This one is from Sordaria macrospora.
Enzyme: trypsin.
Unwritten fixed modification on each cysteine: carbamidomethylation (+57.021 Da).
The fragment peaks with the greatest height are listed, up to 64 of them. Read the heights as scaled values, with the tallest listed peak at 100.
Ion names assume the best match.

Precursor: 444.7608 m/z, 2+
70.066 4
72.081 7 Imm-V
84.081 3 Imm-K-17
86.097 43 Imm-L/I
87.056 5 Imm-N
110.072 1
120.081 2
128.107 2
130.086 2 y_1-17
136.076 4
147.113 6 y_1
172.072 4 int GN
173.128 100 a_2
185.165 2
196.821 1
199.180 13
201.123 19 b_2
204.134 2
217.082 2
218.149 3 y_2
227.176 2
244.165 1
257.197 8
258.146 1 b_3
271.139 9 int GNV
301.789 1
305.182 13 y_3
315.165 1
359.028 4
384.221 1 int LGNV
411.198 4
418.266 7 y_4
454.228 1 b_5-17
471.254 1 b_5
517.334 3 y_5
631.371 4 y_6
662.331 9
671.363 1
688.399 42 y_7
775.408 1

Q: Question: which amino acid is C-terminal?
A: K (lysine).

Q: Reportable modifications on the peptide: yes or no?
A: Nope.

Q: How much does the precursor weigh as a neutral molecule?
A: 887.507 Da, from (m/z − 1.00728) × 2.

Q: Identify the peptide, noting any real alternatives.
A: SLGNVLSAK
Match confidence: confident